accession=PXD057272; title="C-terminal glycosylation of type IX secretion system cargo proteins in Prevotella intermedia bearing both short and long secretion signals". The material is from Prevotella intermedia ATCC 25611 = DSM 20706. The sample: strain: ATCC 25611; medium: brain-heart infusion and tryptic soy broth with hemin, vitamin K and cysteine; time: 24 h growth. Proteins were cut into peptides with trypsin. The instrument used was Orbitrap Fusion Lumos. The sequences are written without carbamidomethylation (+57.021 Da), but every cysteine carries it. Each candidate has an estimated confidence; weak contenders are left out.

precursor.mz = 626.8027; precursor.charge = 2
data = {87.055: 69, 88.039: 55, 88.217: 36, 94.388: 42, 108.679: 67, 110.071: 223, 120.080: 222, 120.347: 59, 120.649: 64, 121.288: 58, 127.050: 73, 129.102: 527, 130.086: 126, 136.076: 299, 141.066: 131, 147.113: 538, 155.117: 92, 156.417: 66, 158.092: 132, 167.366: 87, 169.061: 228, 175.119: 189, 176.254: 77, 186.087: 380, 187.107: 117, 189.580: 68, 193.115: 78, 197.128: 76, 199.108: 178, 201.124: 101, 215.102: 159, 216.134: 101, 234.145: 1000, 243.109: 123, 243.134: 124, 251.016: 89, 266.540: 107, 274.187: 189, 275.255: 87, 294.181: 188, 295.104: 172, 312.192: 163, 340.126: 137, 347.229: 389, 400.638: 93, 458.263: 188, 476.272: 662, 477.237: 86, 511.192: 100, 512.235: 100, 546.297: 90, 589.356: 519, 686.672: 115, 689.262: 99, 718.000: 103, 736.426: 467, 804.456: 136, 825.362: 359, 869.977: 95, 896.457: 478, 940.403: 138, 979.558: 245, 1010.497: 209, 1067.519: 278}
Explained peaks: 87.055 immonium N, 120.080 immonium F, 129.102 y1-H2O, 130.086 y1-NH3, 147.113 y1, 158.092 a2, 169.061 b2-NH3, 186.087 b2, 201.124 int(IS), 216.134 y2-H2O, 234.145 y2, 243.109 b3, 243.134 int(IE), 340.126 b4-NH3, 347.229 y3, 458.263 y4-H2O, 476.272 y4, 589.356 y5, 736.426 y6, 896.457 y7, 1010.497 y8, 1067.519 y9
Best match: ANGNCFIEISK
Probability correct: 0.99
PTMs: only the fixed ones | Chemical formula: C53H85N15O18S | Monoisotopic mass: 1251.5918 Da | Intensity explained: 58% | Bond coverage: 9 of 10 | Residues whose order the peaks leave open: A1-N2